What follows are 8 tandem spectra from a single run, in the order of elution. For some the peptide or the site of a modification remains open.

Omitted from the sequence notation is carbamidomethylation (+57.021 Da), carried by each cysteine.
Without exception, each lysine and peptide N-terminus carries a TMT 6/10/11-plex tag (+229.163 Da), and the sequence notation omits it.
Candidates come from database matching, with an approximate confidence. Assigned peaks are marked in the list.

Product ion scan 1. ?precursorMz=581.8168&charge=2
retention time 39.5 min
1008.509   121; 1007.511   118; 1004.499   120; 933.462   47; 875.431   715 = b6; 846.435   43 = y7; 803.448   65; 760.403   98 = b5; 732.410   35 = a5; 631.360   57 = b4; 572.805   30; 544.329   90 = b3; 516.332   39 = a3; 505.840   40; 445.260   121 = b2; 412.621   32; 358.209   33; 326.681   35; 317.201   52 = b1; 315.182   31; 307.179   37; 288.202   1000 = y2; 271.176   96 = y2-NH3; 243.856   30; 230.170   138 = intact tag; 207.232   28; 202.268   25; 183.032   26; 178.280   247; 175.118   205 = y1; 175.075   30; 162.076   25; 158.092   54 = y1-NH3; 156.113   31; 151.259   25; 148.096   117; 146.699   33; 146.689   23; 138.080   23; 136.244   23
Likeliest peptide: SQVSEDLR
Probability correct: 99%
Calculated mass: 1161.6193 Da; Measured neutral mass: 1161.619 Da; Order not fixed by the main ion series: none

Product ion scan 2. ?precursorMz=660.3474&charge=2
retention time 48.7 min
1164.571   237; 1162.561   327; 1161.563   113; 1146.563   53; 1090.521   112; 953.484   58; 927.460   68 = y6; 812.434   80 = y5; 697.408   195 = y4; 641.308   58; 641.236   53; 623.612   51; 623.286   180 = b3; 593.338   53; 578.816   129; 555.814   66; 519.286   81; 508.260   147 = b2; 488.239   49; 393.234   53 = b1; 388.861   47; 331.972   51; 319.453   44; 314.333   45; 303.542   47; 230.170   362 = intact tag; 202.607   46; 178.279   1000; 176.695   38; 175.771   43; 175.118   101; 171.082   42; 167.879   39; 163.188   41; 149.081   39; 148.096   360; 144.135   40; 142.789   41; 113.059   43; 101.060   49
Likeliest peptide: YDDGTYK
Probability correct: 90%
Calculated mass: 1318.6811 Da; Measured neutral mass: 1318.680 Da; Order not fixed by the main ion series: G4-K7

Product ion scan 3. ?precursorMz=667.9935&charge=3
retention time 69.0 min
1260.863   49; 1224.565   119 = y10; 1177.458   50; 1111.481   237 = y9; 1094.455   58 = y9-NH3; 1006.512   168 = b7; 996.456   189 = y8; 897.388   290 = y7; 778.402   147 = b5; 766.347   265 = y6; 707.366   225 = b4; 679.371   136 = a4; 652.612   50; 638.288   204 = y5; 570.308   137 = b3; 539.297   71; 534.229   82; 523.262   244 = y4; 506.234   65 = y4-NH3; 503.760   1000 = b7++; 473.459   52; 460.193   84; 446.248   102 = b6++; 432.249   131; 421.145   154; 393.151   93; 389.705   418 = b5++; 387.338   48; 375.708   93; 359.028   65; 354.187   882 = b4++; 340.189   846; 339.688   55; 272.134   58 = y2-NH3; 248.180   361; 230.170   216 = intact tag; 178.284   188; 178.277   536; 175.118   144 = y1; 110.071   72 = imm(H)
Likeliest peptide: Q[-17.0265]QTHALDVMQDSFNR
Probability correct: 35%
Competing matches: QQ[-17.0265]THALDVMQDSFNR (prob. 35%)
The fragments leave the site open.
Measured neutral mass: 2000.959 Da

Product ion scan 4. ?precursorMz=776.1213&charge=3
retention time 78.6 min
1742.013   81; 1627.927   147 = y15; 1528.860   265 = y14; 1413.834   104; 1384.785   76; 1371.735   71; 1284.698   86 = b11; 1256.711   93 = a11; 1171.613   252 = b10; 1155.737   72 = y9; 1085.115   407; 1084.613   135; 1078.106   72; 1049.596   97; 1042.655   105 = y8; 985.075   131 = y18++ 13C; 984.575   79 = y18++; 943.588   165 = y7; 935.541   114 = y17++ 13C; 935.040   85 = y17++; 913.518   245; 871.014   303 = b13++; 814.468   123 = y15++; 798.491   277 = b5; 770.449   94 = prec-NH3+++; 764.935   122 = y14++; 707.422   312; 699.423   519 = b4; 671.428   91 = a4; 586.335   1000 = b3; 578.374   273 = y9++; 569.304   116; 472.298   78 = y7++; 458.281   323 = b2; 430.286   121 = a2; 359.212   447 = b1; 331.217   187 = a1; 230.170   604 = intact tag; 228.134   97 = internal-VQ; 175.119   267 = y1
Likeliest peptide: EVQLVGSGGDLVKPGGSLR
Probability correct: 75%
Measured neutral mass: 2325.342 Da

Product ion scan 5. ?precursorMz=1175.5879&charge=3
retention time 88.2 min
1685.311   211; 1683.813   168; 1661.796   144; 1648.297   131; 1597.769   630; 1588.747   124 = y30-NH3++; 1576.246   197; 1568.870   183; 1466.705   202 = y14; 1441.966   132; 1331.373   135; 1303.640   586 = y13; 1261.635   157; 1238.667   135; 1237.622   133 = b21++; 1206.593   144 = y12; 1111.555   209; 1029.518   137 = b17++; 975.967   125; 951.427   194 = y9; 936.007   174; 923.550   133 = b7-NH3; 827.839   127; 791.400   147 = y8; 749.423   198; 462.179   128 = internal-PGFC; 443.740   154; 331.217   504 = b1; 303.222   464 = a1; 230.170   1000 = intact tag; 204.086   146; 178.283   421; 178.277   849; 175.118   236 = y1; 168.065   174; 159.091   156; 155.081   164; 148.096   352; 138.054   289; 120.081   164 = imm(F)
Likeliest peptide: TPGLSVRPLSQCAPGFCYPGVVCTQTASGAR with an M+1 precursor
Probability correct: 90%
Calculated mass: 3522.7373 Da; Measured neutral mass: 3523.742 Da (M+1 peak); Order not fixed by the main ion series: P2-C17, G20-V21, T24-A30

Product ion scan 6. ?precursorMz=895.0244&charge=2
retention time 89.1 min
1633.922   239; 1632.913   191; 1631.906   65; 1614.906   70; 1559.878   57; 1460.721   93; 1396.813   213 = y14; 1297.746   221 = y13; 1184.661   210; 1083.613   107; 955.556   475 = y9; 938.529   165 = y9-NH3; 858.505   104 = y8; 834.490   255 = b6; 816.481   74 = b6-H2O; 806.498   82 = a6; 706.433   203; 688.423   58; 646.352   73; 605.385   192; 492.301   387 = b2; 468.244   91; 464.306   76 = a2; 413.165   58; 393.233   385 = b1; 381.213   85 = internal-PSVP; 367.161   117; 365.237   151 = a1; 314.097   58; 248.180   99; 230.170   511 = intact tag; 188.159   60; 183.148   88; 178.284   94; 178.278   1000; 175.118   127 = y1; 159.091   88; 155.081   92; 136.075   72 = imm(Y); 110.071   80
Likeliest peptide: YVASALPSVPVTSLR
Probability correct: 55%
Competing matches: VYASALPSVPVTSLR (prob. 20%)
Two adjacent residues could be the other way round.
Measured neutral mass: 1788.034 Da

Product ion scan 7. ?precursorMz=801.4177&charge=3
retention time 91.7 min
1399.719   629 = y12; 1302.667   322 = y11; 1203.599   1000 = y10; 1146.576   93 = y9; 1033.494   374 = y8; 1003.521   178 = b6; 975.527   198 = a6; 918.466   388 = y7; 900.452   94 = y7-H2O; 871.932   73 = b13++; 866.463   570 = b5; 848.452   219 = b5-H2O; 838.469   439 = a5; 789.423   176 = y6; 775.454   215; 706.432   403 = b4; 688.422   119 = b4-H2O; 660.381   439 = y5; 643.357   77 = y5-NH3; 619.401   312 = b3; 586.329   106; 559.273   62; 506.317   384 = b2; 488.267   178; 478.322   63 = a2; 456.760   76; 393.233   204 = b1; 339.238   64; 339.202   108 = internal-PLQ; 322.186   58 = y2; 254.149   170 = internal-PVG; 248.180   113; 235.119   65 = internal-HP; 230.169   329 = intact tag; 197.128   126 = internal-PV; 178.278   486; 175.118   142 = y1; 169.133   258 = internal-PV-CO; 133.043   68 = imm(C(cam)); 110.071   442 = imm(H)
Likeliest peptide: YIISCHPVGIDEEPLQFR
Probability correct: 99%
Calculated mass: 2401.2303 Da; Measured neutral mass: 2401.231 Da; Order not fixed by the main ion series: P14-Q16

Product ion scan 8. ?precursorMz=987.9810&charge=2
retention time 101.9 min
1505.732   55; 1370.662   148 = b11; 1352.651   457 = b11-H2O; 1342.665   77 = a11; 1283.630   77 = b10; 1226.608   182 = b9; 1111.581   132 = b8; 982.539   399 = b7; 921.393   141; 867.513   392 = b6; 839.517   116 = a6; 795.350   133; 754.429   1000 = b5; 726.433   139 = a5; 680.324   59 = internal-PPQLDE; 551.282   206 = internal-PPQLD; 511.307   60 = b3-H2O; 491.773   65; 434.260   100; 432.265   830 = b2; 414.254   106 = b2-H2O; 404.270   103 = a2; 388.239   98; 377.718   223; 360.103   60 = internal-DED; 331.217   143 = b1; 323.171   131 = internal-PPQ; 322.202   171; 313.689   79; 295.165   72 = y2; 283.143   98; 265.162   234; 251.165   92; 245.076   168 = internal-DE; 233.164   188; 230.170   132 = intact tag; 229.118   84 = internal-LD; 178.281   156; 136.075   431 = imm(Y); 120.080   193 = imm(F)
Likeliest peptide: TTPPQLDEDGSYFLY
Probability correct: 99%
Calculated mass: 1973.9461 Da; Measured neutral mass: 1973.947 Da; Order not fixed by the main ion series: P3-Q5, Y12-F13, L14-Y15

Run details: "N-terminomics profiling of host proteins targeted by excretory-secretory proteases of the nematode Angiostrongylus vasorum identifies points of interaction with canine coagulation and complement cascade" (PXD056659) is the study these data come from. Organisms in this study: Canis lupus familiaris and Angiostrongylus vasorum. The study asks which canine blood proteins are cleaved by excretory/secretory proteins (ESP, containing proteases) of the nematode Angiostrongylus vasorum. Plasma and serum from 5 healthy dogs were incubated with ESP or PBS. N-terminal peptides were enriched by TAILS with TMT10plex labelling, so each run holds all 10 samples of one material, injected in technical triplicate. Conditions of this sample: material: plasma (citrate); health: healthy; tmt channels: Angiostrongylus vasorum ESP-treated and PBS control, 5 dogs each; extract: post-polymer N-terminal peptides (TAILS). Enzyme used for proteolysis: trypsin. These are HCD spectra acquired on Orbitrap Fusion Lumos.